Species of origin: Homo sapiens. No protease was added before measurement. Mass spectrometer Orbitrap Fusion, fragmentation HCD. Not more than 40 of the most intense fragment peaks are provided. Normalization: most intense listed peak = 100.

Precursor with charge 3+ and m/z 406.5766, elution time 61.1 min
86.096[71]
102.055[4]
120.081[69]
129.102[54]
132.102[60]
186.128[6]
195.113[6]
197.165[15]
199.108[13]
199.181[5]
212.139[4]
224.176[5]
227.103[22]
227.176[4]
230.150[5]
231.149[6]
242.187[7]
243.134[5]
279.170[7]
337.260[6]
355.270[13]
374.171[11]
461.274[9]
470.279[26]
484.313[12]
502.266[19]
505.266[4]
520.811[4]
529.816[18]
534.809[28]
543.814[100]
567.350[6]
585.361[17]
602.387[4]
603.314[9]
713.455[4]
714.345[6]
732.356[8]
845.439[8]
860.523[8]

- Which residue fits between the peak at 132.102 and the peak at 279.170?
  The residue matching the gap of 147.068 is phenylalanine (F), residue mass 147.068.

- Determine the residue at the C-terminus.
  L/I, that is, leucine or isoleucine.

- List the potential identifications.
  {"KLLETKPEFL": 0.99}

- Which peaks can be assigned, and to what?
  132.10 -> y1 | 279.17 -> y2 | 505.27 -> y4 | 242.19 -> b2 | 355.27 -> b3 | 484.31 -> b4 | 585.36 -> b5 | 713.46 -> b6 | 470.28 -> b8(2+) | 543.81 -> b9(2+) | 845.44 -> y7-18 | 224.18 -> b2-18 | 337.26 -> b3-18 | 567.35 -> b5-18 | 461.27 -> b8-18(2+) | 534.81 -> b9-18(2+) | 199.11 -> int. PE-28 | 199.18 -> int. LL-28 | 212.14 -> int. TK-18 | 227.10 -> int. PE | 227.18 -> int. LL | 230.15 -> int. TK | 243.13 -> int. LE | 374.17 -> int. PEF | 502.27 -> int. KPEF | 86.10 -> immonium L/I | 102.06 -> immonium E | 120.08 -> immonium F

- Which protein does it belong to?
  Rho GTPase-activating protein 35 (ARHGAP35, Q9NRY4), residues 368 to 377.

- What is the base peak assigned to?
  m/z 543.814 is labelled b9(2+), which refers to the first 9 residues (KLLETKPEF), charge 2+.

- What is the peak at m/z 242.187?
  That's b2 at m/z 242.187, in other words the first 2 residues (KL), charge 1+.